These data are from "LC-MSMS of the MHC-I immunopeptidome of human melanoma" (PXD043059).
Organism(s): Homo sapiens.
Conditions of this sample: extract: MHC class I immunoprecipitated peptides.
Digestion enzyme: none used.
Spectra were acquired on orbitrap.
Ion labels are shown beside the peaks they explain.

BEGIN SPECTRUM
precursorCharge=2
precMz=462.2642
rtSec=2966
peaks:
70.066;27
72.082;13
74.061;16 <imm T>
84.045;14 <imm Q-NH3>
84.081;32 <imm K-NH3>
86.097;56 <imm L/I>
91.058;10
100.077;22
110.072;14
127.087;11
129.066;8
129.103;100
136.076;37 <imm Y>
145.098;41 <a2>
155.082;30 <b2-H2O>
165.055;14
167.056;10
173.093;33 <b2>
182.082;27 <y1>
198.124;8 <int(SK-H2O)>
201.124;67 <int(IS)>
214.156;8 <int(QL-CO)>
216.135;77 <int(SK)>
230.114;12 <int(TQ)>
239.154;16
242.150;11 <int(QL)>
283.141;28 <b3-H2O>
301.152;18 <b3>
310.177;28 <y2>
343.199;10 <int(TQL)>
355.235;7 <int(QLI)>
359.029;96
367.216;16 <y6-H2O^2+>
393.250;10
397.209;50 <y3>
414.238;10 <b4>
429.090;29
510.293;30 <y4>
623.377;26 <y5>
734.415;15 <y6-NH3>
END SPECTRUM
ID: ATQLISKY, 0.99
Molecular formula: C42H70N10O13
Monoisotopic mass: 922.5124 Da
Precursor mass error: +1.6 ppm
Intensity explained: 65%
Backbone bonds with an ion: 6 of 7
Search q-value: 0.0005
Protein's organism: Homo sapiens
Neutral mass: 922.514 Da
Order not fixed by the main ion series: A1-T2